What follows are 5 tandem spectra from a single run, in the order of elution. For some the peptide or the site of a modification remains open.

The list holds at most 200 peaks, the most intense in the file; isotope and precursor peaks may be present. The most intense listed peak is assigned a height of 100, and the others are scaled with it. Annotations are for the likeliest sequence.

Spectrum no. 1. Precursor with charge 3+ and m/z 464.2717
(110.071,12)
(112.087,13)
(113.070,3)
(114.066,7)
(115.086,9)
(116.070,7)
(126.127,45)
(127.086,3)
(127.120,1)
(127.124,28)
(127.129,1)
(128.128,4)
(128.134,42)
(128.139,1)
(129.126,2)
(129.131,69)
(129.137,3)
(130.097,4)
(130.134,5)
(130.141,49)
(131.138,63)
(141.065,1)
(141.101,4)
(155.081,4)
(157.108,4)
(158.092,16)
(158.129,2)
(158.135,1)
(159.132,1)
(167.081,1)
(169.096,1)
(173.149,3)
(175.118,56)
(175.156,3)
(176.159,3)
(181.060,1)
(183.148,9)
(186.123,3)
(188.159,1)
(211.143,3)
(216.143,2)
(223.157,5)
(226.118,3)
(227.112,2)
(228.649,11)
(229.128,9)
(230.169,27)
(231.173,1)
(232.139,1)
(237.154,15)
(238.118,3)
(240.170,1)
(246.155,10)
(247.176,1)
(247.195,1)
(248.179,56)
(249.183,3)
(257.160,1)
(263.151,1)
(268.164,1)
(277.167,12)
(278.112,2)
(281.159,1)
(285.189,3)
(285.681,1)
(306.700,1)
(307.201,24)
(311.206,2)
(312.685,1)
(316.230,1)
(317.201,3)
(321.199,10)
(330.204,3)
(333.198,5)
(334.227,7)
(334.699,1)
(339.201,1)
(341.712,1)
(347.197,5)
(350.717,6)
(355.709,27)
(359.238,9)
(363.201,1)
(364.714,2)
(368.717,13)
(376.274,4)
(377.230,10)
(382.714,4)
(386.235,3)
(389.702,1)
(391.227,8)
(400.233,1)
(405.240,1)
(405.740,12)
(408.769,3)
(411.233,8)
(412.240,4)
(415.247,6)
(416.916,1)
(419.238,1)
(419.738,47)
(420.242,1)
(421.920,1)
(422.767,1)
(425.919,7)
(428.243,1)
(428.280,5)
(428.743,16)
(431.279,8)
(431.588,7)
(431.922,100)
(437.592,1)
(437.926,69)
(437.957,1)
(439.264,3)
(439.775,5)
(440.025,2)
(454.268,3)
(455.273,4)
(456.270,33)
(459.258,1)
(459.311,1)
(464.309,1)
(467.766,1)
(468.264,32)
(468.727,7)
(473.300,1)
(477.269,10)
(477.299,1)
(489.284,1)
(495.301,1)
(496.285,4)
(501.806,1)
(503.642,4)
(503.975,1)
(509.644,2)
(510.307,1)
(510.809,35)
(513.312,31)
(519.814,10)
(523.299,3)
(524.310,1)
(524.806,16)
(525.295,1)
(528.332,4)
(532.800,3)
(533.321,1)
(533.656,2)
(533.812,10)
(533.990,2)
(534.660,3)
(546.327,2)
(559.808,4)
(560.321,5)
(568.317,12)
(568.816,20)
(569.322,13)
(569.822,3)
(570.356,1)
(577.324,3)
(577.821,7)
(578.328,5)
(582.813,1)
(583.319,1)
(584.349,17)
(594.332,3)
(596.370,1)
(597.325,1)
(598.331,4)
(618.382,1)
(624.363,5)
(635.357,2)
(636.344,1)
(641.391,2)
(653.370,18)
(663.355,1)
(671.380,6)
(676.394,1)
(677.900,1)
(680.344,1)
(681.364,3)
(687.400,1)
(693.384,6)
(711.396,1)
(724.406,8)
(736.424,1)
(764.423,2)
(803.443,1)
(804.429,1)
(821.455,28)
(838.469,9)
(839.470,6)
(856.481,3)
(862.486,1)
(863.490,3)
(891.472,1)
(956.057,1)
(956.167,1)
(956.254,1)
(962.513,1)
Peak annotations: 175.118 is y1 +R | 246.155 is y2 +A | 821.455 is y9 | 411.233 is y9^2+ | 473.300 is b3 +[TMT6plex]-AAT | 570.356 is b4 +P | 641.391 is b5 +A | 157.108 is y1-H2O | 158.092 is y1-NH3 | 229.128 is y2-NH3 | 804.429 is y9-NH3 | 455.273 is b3-H2O | 862.486 is b8-H2O | 112.087 is imm R-NH3 | 230.169 is whole tag | 126.127 is reporter ion | 127.120 is reporter ion | 127.124 is reporter ion | 127.129 is reporter ion | 128.128 is reporter ion | 128.134 is reporter ion | 128.139 is reporter ion | 129.126 is reporter ion | 129.131 is reporter ion | 129.137 is reporter ion | 130.134 is reporter ion | 130.141 is reporter ion | 131.138 is reporter ion | 231.173 is whole tag 13C
Candidates:
#1 [TMT6plex]-AATPAAPAPPAAR, 0.80
#2 anything else, 0.20

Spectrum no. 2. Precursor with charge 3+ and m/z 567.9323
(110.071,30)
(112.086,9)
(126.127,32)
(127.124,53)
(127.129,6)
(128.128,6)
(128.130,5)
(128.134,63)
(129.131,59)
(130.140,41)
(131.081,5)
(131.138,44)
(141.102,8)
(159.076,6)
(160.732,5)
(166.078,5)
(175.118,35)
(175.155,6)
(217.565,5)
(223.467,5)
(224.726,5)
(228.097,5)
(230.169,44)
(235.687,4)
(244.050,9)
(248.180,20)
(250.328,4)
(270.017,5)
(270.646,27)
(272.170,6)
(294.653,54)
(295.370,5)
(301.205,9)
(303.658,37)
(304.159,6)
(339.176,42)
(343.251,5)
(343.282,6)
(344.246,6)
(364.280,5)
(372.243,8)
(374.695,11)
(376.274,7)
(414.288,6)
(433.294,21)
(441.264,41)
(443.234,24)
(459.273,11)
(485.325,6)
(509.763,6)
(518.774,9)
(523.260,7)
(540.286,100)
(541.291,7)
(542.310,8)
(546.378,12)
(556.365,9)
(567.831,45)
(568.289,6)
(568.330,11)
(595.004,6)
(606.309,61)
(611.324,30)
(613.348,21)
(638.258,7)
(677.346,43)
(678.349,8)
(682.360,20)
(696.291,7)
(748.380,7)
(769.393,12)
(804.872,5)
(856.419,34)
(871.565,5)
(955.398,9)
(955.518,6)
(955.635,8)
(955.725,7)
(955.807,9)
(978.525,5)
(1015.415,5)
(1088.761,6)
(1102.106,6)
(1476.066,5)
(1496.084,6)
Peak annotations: 175.118 is y1 +R | 638.258 is y6 | 301.205 is b1 +[TMT6plex]-A | 372.243 is b2 +A | 459.273 is b3 +S | 606.309 is b4 +M[Oxidation] | 677.346 is b5 +A | 748.380 is b6 +A | 443.234 is y5-H3PO4 | 540.286 is y6-H3PO4 | 270.646 is y6-H3PO4^2+ | 611.324 is y7-H3PO4 | 682.360 is y8-H3PO4 | 769.393 is y9-H3PO4 | 856.419 is y10-H3PO4 | 441.264 is b3-H2O | 542.310 is b4-CH4SO | 613.348 is b5-CH4SO | 344.246 is a2 | 131.081 is int AS-CO | 159.076 is int AS | 112.086 is imm R-NH3 | 230.169 is whole tag | 126.127 is reporter ion | 127.124 is reporter ion | 127.129 is reporter ion | 128.128 is reporter ion | 128.130 is reporter ion | 128.134 is reporter ion | 129.131 is reporter ion | 130.140 is reporter ion | 131.138 is reporter ion | 541.291 is y6-H3PO4 13C | 678.349 is b5 13C
Candidates:
#1 [TMT6plex]-AASM[Oxidation]AASSAAPGAAS[Phospho]R, 0.99

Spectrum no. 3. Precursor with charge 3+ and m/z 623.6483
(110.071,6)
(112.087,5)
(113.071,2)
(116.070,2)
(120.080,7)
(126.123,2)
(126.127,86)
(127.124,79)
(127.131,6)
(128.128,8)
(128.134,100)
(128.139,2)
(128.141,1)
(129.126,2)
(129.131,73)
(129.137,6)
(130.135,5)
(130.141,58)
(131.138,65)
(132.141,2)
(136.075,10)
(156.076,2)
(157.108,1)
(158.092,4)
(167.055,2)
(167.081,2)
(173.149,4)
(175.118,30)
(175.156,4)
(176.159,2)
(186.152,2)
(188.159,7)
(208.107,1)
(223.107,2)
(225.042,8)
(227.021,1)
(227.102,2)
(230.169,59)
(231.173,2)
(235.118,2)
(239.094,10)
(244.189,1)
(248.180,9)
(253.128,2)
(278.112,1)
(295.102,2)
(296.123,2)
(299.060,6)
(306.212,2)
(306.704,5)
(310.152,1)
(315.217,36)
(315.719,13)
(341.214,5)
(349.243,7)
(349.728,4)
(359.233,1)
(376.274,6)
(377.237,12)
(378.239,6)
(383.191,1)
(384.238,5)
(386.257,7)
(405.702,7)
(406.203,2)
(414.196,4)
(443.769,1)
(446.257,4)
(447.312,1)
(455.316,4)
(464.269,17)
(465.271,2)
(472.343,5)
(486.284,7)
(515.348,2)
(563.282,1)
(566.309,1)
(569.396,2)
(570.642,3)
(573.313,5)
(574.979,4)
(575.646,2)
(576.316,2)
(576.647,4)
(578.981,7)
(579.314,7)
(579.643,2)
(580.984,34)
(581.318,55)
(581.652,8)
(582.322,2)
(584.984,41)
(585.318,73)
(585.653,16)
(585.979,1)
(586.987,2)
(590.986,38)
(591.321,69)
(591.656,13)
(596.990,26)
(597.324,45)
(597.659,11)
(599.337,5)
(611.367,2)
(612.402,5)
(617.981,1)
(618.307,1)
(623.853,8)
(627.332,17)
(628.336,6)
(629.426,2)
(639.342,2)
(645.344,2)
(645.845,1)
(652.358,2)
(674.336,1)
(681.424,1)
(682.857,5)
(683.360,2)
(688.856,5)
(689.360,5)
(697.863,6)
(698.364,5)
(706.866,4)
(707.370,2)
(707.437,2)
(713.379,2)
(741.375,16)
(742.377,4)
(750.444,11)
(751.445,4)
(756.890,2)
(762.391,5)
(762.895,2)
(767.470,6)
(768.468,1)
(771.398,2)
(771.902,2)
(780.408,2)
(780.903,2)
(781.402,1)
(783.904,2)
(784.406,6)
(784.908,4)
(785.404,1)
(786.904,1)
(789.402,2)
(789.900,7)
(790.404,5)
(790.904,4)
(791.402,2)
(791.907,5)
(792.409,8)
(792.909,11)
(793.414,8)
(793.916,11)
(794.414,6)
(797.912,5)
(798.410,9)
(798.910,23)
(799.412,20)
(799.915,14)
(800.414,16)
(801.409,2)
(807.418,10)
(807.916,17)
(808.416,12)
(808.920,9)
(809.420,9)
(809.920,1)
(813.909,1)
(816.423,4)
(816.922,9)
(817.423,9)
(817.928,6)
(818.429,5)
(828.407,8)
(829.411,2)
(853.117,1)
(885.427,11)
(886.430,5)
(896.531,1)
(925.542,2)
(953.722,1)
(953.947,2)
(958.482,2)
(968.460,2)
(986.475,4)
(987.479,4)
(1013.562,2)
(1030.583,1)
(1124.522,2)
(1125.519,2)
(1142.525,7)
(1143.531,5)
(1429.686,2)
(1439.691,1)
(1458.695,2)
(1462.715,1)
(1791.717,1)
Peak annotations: 175.118 is y1 +R | 629.426 is y3 +PK[TMT6plex] | 315.217 is y3^2+ | 377.237 is b1 +[TMT6plex]-F | 464.269 is b2 +S | 627.332 is b3 +Y | 741.375 is b4 +N | 828.407 is b5 +S | 885.427 is b6 +G | 986.475 is b7 +T | 157.108 is y1-H2O | 158.092 is y1-NH3 | 515.348 is y2-NH3 | 612.402 is y3-NH3 | 306.704 is y3-NH3^2+ | 349.728 is y4-H3PO4^2+ | 443.769 is y6-H3PO4^2+ | 1030.583 is y8-H3PO4 | 697.863 is y11-H3PO4^2+ | 446.257 is b2-H2O | 968.460 is b7-H2O | 1142.525 is b9-H3PO4 | 349.243 is a1 | 599.337 is a3 | 713.379 is a4 | 800.414 is a5 | 958.482 is a7 | 590.986 is p-H3PO4^3+ | 112.087 is imm R-NH3 | 120.080 is imm F | 136.075 is imm Y | 230.169 is whole tag | 126.123 is reporter ion | 126.127 is reporter ion | 127.124 is reporter ion | 127.131 is reporter ion | 128.128 is reporter ion | 128.134 is reporter ion | 128.139 is reporter ion | 128.141 is reporter ion | 129.126 is reporter ion | 129.131 is reporter ion | 129.137 is reporter ion | 130.135 is reporter ion | 130.141 is reporter ion | 131.138 is reporter ion | 132.141 is reporter ion 13C | 231.173 is whole tag 13C | 315.719 is y3^2+ 13C | 378.239 is b1 13C | 465.271 is b2 13C | 591.321 is p-H3PO4^3+ 13C | 591.656 is p-H3PO4^3+ 13C2 | 628.336 is b3 13C | 698.364 is y11-H3PO4^2+ 13C | 742.377 is b4 13C | 829.411 is b5 13C | 886.430 is b6 13C | 987.479 is b7 13C | 1143.531 is b9-H3PO4 13C
Candidates:
#1 [TMT6plex]-FSYNSGTSS[Phospho]PK[TMT6plex]R, 0.95

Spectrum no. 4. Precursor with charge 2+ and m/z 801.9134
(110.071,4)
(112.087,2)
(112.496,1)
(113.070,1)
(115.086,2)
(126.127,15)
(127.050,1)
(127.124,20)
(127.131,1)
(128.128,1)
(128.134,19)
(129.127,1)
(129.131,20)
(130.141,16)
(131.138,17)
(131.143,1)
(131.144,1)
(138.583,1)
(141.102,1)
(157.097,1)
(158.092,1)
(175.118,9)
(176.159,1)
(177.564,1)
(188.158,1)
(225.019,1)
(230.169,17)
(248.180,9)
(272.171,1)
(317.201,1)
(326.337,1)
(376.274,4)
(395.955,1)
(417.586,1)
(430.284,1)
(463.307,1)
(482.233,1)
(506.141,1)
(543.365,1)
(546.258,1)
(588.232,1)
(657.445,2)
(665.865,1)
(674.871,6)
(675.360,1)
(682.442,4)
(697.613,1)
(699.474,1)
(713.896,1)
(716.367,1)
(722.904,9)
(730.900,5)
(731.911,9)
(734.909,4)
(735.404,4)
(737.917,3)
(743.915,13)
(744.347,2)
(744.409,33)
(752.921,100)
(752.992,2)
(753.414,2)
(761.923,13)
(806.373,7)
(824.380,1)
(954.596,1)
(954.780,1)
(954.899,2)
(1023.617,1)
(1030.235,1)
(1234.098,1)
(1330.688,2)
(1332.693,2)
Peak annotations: 175.118 is y1 +R | 482.233 is y4 +YGS | 317.201 is b1 +[TMT6plex]-S | 430.284 is b2 +L | 543.365 is b3 +L | 699.474 is b4 +R | 954.596 is b7 +PSA | 158.092 is y1-NH3 | 806.373 is y8-H3PO4 | 682.442 is b4-NH3 | 1023.617 is b8-H3PO4 | 665.865 is b11-H3PO4^2+ | 752.921 is p-H3PO4^2+ | 112.087 is imm R-NH3 | 230.169 is whole tag | 126.127 is reporter ion | 127.124 is reporter ion | 127.131 is reporter ion | 128.128 is reporter ion | 128.134 is reporter ion | 129.127 is reporter ion | 129.131 is reporter ion | 130.141 is reporter ion | 131.138 is reporter ion | 131.143 is reporter ion | 131.144 is reporter ion
Candidates:
#1 [TMT6plex]-SLLRPSAS[Phospho]YGSR, 0.85
#2 [TMT6plex]-SLLRPS[Phospho]ASYGSR, 0.10

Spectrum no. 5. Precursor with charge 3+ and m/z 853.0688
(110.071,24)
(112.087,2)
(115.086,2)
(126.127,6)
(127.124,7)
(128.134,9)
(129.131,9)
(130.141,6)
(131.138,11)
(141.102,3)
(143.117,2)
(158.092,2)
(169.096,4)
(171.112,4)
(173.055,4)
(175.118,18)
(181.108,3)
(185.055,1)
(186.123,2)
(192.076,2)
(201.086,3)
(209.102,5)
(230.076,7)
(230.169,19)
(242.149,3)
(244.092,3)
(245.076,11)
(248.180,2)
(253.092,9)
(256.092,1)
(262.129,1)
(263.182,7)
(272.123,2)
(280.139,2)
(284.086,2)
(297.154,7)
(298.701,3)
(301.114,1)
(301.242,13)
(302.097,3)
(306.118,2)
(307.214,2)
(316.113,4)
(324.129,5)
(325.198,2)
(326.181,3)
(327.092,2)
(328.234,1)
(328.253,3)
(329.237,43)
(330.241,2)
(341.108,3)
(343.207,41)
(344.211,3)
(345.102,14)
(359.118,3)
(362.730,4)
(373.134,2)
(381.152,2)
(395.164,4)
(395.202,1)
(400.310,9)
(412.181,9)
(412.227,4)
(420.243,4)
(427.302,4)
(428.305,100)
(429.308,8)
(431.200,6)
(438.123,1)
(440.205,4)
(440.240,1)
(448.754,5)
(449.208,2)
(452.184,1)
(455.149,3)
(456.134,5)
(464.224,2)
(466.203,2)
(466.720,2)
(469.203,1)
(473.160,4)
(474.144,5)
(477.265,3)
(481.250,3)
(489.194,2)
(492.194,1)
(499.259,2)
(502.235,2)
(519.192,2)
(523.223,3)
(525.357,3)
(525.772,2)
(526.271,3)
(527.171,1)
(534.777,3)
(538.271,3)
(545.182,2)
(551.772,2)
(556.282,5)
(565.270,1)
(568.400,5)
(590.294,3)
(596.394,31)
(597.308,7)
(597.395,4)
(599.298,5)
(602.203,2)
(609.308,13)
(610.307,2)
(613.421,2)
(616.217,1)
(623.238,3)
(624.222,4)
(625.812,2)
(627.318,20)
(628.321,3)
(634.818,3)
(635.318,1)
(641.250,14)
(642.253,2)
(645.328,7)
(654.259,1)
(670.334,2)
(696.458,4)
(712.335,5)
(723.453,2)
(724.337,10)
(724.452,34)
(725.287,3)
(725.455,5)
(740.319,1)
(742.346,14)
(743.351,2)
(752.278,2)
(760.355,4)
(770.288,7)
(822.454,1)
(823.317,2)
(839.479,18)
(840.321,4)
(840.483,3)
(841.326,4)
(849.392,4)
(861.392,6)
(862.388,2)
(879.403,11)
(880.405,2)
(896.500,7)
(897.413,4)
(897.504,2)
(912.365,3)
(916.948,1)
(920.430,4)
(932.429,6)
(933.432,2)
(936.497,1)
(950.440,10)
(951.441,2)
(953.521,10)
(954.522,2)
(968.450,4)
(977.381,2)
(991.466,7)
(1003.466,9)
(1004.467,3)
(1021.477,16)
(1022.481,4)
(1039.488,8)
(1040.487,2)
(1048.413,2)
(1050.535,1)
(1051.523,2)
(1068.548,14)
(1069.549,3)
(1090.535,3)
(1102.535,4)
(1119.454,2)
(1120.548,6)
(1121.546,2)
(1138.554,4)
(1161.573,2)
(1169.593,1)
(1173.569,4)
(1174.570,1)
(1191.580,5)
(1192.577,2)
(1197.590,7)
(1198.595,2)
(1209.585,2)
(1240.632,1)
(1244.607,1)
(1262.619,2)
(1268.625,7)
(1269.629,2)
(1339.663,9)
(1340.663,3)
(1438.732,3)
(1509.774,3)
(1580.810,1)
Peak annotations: 175.118 is y1 +R | 343.207 is y3 +PA | 654.259 is y6 +GSS[Phospho] | 840.321 is y8 +DA | 977.381 is y9 +H | 489.194 is y9^2+ | 1048.413 is y10 +A | 1119.454 is y11 +A | 329.237 is b1 +[TMT6plex]-V | 428.305 is b2 +V | 525.357 is b3 +P | 596.394 is b4 +A | 724.452 is b5 +Q | 839.479 is b6 +D | 896.500 is b7 +G | 953.521 is b8 +G | 1068.548 is b9 +D | 1197.590 is b10 +E | 1268.625 is b11 +A | 1339.663 is b12 +A | 1438.732 is b13 +V | 1509.774 is b14 +A | 1580.810 is b15 +A | 916.948 is b17^2+ +HD | 158.092 is y1-NH3 | 325.198 is y3-H2O | 326.181 is y3-NH3 | 412.227 is y4-H3PO4 | 492.194 is y4-H2O | 499.259 is y5-H3PO4 | 556.282 is y6-H3PO4 | 627.318 is y7-H3PO4 | 742.346 is y8-H3PO4 | 879.403 is y9-H3PO4 | 440.205 is y9-H3PO4^2+ | 950.440 is y10-H3PO4 | 1021.477 is y11-H3PO4 | 1120.548 is y12-H3PO4 | 1191.580 is y13-H3PO4 | 1262.619 is y14-H3PO4 | 822.454 is b6-NH3 | 936.497 is b8-NH3 | 1050.535 is b9-H2O | 1051.523 is b9-NH3 | 301.242 is a1 | 400.310 is a2 | 568.400 is a4 | 696.458 is a5 | 1169.593 is a10 | 1240.632 is a11 | 141.102 is int PA-CO | 143.117 is int AV-CO | 169.096 is int PA | 171.112 is int AV | 173.055 is int DG | 181.108 is int AH-CO | 201.086 is int EA | 209.102 is int AH | 230.076 is int DGG | 242.149 is int AAV | 244.092 is int QD | 245.076 is int DE | 253.092 is int HD | 272.123 is int EAA | 280.139 is int AAH | 284.086 is int GDE-H2O | 297.154 is int PAQ | 301.114 is int QDG | 302.097 is int GDE | 316.113 is int DEA | 324.129 is int AHD | 345.102 is int DGGD | 359.118 is int GGDE | 373.134 is int GDEA | 381.152 is int HDAG | 395.164 is int AAHD | 412.181 is int PAQD | 469.203 is int PAQDG | 110.071 is imm H | 112.087 is imm R-NH3 | 230.169 is whole tag | 126.127 is reporter ion | 127.124 is reporter ion | 128.134 is reporter ion | 129.131 is reporter ion | 130.141 is reporter ion | 131.138 is reporter ion | 330.241 is b1 13C | 344.211 is y3 13C | 429.308 is b2 13C | 597.395 is b4 13C | 628.321 is y7-H3PO4 13C | 725.455 is b5 13C | 743.351 is y8-H3PO4 13C | 840.483 is b6 13C | 841.326 is y8 13C | 880.405 is y9-H3PO4 13C | 897.504 is b7 13C | 951.441 is y10-H3PO4 13C | 954.522 is b8 13C | 1022.481 is y11-H3PO4 13C | 1069.549 is b9 13C | 1121.546 is y12-H3PO4 13C | 1192.577 is y13-H3PO4 13C | 1198.595 is b10 13C | 1269.629 is b11 13C | 1340.663 is b12 13C
Candidates:
#1 [TMT6plex]-VVPAQDGGDEAAVAAHDAGSS[Phospho]PAR, 0.95

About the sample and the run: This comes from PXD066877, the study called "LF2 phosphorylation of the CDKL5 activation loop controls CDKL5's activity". Sample source (organism): Chlamydomonas reinhardtii. Sample conditions: method: TMT 6-plex, Q Exactive Plus. The protease used was trypsin. Fragmentation mode: HCD.